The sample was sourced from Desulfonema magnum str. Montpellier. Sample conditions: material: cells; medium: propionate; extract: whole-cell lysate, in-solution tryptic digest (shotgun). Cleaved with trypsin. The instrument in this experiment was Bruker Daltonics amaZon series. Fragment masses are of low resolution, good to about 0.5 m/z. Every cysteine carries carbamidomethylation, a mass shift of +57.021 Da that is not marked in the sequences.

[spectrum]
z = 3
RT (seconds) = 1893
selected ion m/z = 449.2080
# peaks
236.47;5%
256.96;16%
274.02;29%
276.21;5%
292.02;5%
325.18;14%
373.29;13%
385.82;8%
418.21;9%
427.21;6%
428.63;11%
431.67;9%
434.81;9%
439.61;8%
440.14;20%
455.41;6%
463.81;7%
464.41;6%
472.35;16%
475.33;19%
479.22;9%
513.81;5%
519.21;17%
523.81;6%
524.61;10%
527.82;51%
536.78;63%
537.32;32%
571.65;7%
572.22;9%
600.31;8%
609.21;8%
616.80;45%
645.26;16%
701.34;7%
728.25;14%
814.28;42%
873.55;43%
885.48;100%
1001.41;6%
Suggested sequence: LCEELTQTSHK, probability 0.99
Modifications: only the fixed ones
Elemental formula: C55H92N16O21S
Error: -23.9 ppm
Explained intensity: 44%
Bond coverage: 5 of 10
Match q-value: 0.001
Species: Desulfonema magnum
Measured neutral mass: 1344.602 Da
Residues whose order the peaks leave open: T6-Q7, T8-K11
Labelled peaks: 236.47 y4^2+, 274.02 b2, 428.63 b7-18^2+, 472.35 y8^2+ or y4, 479.22 b8-18^2+, 527.82 y9-18^2+, 536.78 y9^2+, 600.31 y5 or b10^2+, 616.80 y10^2+, 645.26 b5, 701.34 y6, 728.25 b6-18, 814.28 y7